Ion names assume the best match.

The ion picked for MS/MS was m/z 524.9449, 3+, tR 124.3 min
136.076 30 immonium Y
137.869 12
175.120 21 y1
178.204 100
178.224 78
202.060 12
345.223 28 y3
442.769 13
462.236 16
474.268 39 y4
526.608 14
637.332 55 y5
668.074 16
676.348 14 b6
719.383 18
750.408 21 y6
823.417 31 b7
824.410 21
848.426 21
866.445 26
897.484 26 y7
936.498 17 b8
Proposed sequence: (-18.01)-ESLLNHFLYEVAR
Match confidence: low
Observed mass: 1571.813 Da

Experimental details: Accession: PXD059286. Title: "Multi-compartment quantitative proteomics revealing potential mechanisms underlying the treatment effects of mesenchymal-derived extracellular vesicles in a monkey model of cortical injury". The sample material stems from Macaca mulatta. Recorded for this sample: material: depleted plasma; health: cortical injury of primary motor cortex; time: 14 days after injury (before second infusion). Proteolysis: trypsin. Acquisition details: instrument Orbitrap Fusion Lumos, fragmentation HCD.